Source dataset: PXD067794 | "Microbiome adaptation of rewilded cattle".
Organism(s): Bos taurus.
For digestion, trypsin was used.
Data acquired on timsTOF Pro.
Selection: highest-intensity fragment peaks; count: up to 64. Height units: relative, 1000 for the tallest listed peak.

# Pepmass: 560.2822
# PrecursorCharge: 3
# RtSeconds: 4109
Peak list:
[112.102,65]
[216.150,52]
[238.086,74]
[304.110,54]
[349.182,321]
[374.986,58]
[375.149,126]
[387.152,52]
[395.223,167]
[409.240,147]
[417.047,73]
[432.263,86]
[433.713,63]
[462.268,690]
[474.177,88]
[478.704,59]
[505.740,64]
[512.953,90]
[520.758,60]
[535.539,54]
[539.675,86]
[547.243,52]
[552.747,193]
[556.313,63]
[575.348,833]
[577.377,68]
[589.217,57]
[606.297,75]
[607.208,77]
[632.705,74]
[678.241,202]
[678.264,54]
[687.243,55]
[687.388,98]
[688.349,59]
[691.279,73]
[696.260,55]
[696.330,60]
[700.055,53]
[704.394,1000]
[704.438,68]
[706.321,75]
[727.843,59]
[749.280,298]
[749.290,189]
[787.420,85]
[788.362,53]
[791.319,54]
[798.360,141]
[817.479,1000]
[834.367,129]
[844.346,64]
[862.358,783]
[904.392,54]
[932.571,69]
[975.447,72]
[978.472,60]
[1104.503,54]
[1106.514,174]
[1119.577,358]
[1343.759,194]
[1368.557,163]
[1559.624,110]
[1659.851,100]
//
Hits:
#1 GM[Oxidation]GTDEAAIIEILSSR	secure
Modified residues: oxidation on M2
Calculated monoisotopic mass: 1677.8244 Da
Precursor error: +0.2 ppm
Share of listed intensity explained: 58%
Neutral mass: 1677.825 Da
Order taken from the database: G1-E6, S14-R16
Explained peaks: y3 349.18, int DEAA 387.15, y7(2+) 409.24, y4 462.27, y5 575.35, b6 607.21, b7 678.24, y6 704.39, b8 749.28, b9-CH4SO 798.36, y7 817.48, a9 834.37, b9-H2O 844.35, b9 862.36, b10 975.45, b11 1104.50